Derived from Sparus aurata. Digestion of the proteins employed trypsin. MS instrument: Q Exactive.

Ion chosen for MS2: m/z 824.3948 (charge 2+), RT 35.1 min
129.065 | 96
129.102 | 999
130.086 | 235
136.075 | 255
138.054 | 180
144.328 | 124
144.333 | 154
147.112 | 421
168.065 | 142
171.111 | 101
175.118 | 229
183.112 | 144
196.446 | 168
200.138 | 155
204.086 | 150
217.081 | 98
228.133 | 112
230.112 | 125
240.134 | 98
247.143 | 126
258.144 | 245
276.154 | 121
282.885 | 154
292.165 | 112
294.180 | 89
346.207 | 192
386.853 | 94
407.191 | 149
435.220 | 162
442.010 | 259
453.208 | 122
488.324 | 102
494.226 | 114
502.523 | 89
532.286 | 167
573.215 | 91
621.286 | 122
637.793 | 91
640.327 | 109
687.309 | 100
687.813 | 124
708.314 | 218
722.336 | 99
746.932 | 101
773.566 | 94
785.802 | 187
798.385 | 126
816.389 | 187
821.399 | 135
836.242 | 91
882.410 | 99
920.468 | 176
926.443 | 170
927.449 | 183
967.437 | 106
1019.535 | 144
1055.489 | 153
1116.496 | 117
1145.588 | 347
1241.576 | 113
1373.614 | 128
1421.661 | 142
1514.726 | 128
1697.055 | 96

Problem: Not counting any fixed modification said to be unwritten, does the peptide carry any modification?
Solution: Negative.

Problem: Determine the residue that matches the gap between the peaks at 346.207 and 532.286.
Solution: Gap of 186.079 observed, consistent with residue mass 186.079 for tryptophan (W).

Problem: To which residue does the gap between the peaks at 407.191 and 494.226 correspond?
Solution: With a residue mass of 87.032, serine (S) matches the gap of 87.035.

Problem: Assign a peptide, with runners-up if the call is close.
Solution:
1. KYDSVEGAHEWAQK	high

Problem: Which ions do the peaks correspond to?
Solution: 129.102 is y1-H2O+; 130.086 is y1-NH3+; 136.075 is immonium Y; 147.112 is y1+; 258.144 is y2-NH3+; 292.165 is b2+; 346.207 is y3+; 407.191 is b3+; 435.220 is y7++; 494.226 is b4+; 532.286 is y4+; 687.309 is b12++; 687.813 is b12++ 13C; 722.336 is b6+; 798.385 is y6+; 926.443 is y8+; 927.449 is y8+ 13C; 1055.489 is y9+; 1116.496 is b10+; 1241.576 is y11+; 1373.614 is b12+

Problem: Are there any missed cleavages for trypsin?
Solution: No cut occurred after K1, so the count is 1.

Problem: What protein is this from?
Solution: Deoxyribodipyrimidine photo-lyase (cpdp, A0A671ULS9), residues 399 to 412.

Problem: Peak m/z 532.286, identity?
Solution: The peak at m/z 532.286 belongs to y4+, i.e. the last 4 residues (WAQK), charge 1+.

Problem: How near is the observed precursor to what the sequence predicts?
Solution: Calculated m/z: 824.3917; error: +3.7 ppm.